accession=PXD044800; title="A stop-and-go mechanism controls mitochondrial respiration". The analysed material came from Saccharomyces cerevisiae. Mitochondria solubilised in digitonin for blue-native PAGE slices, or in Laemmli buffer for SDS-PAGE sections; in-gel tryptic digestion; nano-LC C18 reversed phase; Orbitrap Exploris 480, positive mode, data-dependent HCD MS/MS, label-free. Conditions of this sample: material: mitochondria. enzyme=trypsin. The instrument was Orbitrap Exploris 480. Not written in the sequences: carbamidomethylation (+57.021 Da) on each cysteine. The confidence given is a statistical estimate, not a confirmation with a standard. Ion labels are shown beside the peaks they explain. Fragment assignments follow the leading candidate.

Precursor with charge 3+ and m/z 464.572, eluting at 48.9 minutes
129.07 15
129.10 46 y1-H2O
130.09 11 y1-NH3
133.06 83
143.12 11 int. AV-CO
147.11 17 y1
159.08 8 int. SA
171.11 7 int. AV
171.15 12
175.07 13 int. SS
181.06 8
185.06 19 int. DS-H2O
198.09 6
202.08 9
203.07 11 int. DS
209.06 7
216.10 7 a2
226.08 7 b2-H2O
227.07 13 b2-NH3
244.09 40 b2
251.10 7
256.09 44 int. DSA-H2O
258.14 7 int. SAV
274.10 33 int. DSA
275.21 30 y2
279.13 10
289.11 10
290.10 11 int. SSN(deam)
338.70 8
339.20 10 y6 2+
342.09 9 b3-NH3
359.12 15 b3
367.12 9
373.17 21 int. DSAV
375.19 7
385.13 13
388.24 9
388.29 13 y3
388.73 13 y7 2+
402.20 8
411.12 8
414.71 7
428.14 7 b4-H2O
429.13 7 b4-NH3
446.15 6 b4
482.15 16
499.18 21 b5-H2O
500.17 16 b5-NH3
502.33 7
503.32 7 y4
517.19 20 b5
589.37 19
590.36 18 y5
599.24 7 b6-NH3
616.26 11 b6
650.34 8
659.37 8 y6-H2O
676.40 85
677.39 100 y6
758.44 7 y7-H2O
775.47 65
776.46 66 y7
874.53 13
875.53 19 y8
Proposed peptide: DQDSAVVSSN(deam)IKK
Est. probability: 95%
Molecular formula: C57H98N16O24 | Share of listed intensity explained: 62% | Cleavages seen: 11 of 12 | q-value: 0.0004 | Source protein: Cytochrome b-c1 complex subunit 2, mitochondrial (QCR2, P07257) | Protein positions: 291-303 | Organism: Saccharomyces cerevisiae | Residues whose order the peaks leave open: D1-Q2